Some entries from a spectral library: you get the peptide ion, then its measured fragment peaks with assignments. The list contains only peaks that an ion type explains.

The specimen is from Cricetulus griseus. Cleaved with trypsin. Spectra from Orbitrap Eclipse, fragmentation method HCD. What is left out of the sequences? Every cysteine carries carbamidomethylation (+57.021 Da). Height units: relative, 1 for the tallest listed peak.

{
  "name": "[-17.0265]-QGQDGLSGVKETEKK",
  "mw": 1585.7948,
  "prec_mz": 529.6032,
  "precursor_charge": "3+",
  "peak_list": {"169.0608": [0.389, "b2"], "275.2073": [0.240, "y2"], "280.0921": [0.142, "b3-NH3"], "297.1188": [0.685, "b3"], "381.7209": [0.115, "y6++"], "452.1407": [0.189, "b5-NH3"], "459.7694": [0.234, "y8++"], "503.2827": [0.865, "y9++"], "559.8192": [0.218, "y10++"], "588.3337": [1.000, "y11++"], "634.3447": [0.170, "y5"], "636.8412": [0.210, "y12-H2O++"], "645.8482": [0.579, "y12++"], "701.3598": [0.301, "y13-NH3++"], "762.4315": [0.121, "y6"], "844.4700": [0.228, "y7-NH3"], "918.5240": [0.117, "y8"], "1005.5630": [0.197, "y9"]}
}
Estimated confidence: almost certain, 99%

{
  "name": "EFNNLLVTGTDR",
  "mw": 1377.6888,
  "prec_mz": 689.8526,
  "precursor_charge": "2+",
  "peak_list": {"175.1182": [0.504, "y1"], "249.1233": [0.263, "a2"], "373.1465": [0.117, "b3-H2O"], "448.2165": [0.230, "y4"], "487.1942": [0.097, "b4-H2O"], "488.1812": [0.121, "b4-NH3"], "549.2623": [0.680, "y5"], "600.2783": [0.148, "b5-H2O"], "618.2863": [0.107, "b5"], "648.3303": [0.819, "y6"], "681.3324": [0.262, "parent-NH3++"], "761.4113": [1.000, "y7"], "874.4965": [0.274, "y8"], "1102.5837": [0.153, "y10"]}
}
Estimated confidence: almost certain, 99%